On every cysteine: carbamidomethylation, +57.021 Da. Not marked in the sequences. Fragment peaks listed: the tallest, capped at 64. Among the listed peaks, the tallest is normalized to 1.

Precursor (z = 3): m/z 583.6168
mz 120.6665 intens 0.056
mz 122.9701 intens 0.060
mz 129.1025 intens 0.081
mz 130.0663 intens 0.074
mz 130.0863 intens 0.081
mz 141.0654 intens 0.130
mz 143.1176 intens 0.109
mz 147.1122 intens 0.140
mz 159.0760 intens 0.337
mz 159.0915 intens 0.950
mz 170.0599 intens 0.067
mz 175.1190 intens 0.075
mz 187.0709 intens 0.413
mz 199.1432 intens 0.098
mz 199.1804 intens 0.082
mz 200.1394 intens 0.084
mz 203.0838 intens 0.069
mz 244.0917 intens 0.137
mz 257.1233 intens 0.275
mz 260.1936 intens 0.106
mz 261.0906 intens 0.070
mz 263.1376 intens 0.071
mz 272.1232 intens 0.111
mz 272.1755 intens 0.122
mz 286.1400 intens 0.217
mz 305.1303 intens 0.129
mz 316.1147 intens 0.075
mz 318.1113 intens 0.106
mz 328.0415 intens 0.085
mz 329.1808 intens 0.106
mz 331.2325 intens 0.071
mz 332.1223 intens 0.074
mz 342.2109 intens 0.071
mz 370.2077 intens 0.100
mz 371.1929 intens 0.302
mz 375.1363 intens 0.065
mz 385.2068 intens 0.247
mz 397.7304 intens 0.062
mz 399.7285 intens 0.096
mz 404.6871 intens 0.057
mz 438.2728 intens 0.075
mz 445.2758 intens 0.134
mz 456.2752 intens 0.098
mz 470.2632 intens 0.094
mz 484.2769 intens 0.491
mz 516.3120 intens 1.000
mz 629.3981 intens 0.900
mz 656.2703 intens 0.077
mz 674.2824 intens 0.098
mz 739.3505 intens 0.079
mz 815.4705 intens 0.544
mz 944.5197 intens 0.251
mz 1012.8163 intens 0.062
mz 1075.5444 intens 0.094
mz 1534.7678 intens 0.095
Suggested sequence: GEGLDMAMEWLANALK
Chance of being right: 0.99
Calculated mass: 1747.8273 Da; Error: +0.7 ppm; Explained intensity: 65%; Backbone bonds with an ion: 11 of 15; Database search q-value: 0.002; Measured neutral mass: 1747.829 Da; Order not shown by the fragments: G1-E2, L4-A7
Matched peaks:
- 129.1025: y1-H2O+
- 130.0863: y1-NH3+
- 147.1122: y1+
- 159.0760: a2+
- 159.0915: imm. W
- 187.0709: b2+
- 203.0838: int(MA)
- 244.0917: b3+
- 257.1233: int(ANA)
- 260.1936: y2+
- 261.0906: int(ME)
- 286.1400: int(GLD)
- 318.1113: int(DMA)
- 331.2325: y3+
- 370.2077: int(LANA)
- 399.7285: y7-NH3++
- 445.2758: y4+
- 516.3120: y5+
- 629.3981: y6+
- 656.2703: b7-H2O+
- 674.2824: b7+
- 815.4705: y7+
- 944.5197: y8+
- 1075.5444: y9+

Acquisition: The material is from Psylliodes chrysocephalus. Experimental condition: material: whole body, adult females (pool of 4). Digested with trypsin. The instrument in this experiment was Q Exactive; ions were fragmented by HCD.